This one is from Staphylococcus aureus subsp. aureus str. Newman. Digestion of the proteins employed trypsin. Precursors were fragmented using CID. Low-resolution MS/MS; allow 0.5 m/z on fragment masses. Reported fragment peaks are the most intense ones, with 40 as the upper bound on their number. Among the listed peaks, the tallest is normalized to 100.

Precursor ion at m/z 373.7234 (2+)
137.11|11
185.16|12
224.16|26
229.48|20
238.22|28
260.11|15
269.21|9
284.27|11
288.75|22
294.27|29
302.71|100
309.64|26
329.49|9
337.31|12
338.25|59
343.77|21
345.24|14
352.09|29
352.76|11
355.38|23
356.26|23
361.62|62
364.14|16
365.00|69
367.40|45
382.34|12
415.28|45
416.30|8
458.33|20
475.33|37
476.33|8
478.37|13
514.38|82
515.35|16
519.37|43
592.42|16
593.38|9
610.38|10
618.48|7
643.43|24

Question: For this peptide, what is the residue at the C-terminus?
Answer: Residue: lysine (K).

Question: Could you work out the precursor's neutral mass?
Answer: Applying (m/z − 1.00728) × 2 yields 745.432 Da.

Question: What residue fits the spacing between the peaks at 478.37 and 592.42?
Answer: Measured gap 114.05 versus residue mass 114.04: a match to asparagine (N).

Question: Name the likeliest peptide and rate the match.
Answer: AGVHLNK(+8.01) (prob. 0.99)

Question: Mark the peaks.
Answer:
269.21 y2
382.34 y3
519.37 y4
618.48 y5
338.25 y6++
478.37 b5
592.42 b6
137.11 y1-H2O
365.00 parent-H2O++

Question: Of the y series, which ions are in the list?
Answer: y2, y3, y4, y5 and y6.

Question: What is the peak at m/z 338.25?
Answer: m/z 338.25 is assigned as y6++, that is, the last 6 residues (GVHLNK), charge 2+.